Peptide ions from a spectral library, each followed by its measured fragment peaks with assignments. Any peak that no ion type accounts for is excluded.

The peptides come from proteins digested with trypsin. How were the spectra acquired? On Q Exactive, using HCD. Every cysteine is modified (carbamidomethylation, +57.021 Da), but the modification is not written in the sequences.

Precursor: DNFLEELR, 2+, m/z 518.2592
84.045 / 6 [imm. E-H2O]
86.097 / 74 [imm. L/I]
87.056 / 6 [imm. N]
88.040 / 36 [a1]
102.055 / 4 [imm. E]
112.087 / 4 [imm. R-NH3]
120.081 / 75 [imm. F]
158.092 / 7 [y1-NH3]
175.119 / 35 [y1]
202.082 / 20 [a2]
212.066 / 18 [b2-H2O]
213.050 / 22 [b2-NH3]
215.139 / 5 [int LE-CO]
230.077 / 100 [b2]
233.164 / 12 [int FL-CO]
243.134 / 4 [int LE]
259.092 / 4 [int EE]
261.159 / 4 [int FL]
271.176 / 8 [y2-NH3]
288.202 / 43 [y2]
349.150 / 3 [a3]
360.118 / 8 [b3-NH3]
372.175 / 3 [int LEE]
377.145 / 12 [b3]
399.235 / 3 [y3-H2O]
417.245 / 23 [y3]
528.277 / 8 [y4-H2O]
546.287 / 81 [y4]
659.371 / 59 [y5]
806.439 / 32 [y6]
Estimated probability: 99%

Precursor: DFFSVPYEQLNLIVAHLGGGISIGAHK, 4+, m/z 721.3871
200.139 / 4 [int LN-CO]
209.103 / 6 [int AH]
228.134 / 9 [int LN]
233.128 / 43 [int PY-CO]
235.107 / 100 [a2]
251.150 / 4 [int HL]
261.123 / 24 [int PY]
263.102 / 58 [b2]
266.160 / 6 [y2-H2O]
284.171 / 14 [y2]
293.113 / 4 [int YE]
308.172 / 5 [int VAH]
341.218 / 8 [int LNL]
390.165 / 19 [int PYE]
392.159 / 6 [b3-H2O]
410.170 / 13 [b3]
412.230 / 11 [y4]
421.255 / 6 [int IVAH]
479.192 / 43 [b4-H2O]
497.202 / 8 [b4]
518.224 / 18 [int PYEQ]
525.313 / 4 [y5]
573.822 / 14 [y12^2]
578.260 / 11 [b5-H2O]
609.340 / 7 [y13^2]
612.346 / 11 [y6]
631.306 / 8 [int PYEQL]
658.875 / 9 [y14^2]
715.415 / 11 [y15^2]
745.351 / 7 [int PYEQLN]
763.090 / 23 [y22^3]
771.958 / 5 [y16^2]
828.980 / 16 [y17^2]
839.471 / 8 [y9]
878.484 / 4 [y10-H2O]
885.522 / 8 [y18^2]
886.022 / 10 [y18^2 M+1]
896.494 / 43 [y10]
941.040 / 4 [y19-NH3^2]
949.551 / 8 [y19^2]
1005.567 / 5 [y20-NH3^2]
1009.578 / 24 [y11]
1014.073 / 14 [y20^2]
1095.603 / 7 [y21^2]
1096.106 / 11 [y21^2 M+1]
1144.130 / 8 [y22^2]
1146.638 / 15 [y12]
1217.673 / 12 [y13]
1316.743 / 11 [y14]
Estimated probability: 99%